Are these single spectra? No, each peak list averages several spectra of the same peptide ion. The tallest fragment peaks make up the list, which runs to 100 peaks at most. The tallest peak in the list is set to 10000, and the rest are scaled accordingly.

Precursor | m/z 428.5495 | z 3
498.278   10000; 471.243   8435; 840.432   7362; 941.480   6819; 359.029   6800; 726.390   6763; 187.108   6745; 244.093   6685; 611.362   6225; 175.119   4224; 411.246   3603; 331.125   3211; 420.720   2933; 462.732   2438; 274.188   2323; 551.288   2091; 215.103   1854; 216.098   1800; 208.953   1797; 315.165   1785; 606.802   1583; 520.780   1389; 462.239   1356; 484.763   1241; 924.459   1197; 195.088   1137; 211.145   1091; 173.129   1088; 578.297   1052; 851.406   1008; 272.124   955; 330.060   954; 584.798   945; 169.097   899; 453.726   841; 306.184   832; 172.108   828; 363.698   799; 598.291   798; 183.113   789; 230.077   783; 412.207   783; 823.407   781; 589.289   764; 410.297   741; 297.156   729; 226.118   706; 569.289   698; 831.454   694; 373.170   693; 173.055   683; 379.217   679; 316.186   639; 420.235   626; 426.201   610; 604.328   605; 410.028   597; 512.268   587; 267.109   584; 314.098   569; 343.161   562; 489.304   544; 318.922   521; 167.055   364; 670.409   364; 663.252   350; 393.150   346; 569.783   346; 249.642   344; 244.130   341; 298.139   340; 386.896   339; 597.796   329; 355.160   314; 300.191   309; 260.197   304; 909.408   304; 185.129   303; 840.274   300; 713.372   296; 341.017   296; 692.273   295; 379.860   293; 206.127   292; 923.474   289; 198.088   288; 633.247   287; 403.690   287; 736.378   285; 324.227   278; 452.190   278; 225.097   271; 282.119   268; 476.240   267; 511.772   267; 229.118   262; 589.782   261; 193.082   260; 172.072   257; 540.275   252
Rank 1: AGDVTNDLSHVR (almost certain)
PTMs: none | Molecular formula: C52H86N18O20 | Calculated mass: 1282.6266 Da | Intensity explained: 72% | Protein's organism: Escherichia coli | Order taken from the database: none
Fragment matches:
* 498.28 = y4+
* 471.24 = y8++
* 840.43 = y7+
* 941.48 = y8+
* 726.39 = y6+
* 187.11 = int(DV-CO)
* 244.09 = b3+
* 611.36 = y5+
* 175.12 = y1+
* 411.25 = y3+
* 331.13 = int(TND)
* 420.72 = y7++
* 462.73 = y8-NH3++
* 274.19 = y2+
* 215.10 = int(DV)
* 216.10 = a3+
* 315.17 = a4+
* 606.80 = y11++
* 520.78 = y9++
* 462.24 = y8-H2O++
* 924.46 = y8-NH3+
* 578.30 = y10++
* 272.12 = int(GDV)
* 306.18 = y5++
* 363.70 = y6++
* 598.29 = y11-NH3++
* 230.08 = int(ND)
* 412.21 = y7-NH3++
* 823.41 = y7-NH3+
* 569.29 = y10-H2O++
* 373.17 = int(GDVT)
* 173.06 = int(GD)
* 426.20 = b5-H2O+
* 512.27 = y9-NH3++
* 343.16 = b4+
* 569.78 = y10-NH3++
* 249.64 = y4++
* 597.80 = y11-H2O++
* 206.13 = y3++
* 923.47 = y8-H2O+
* 225.10 = int(SH)
* 511.77 = y9-H2O++
* 229.12 = int(DL)

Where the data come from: Sample species: Escherichia coli. Peptides were fragmented with HCD.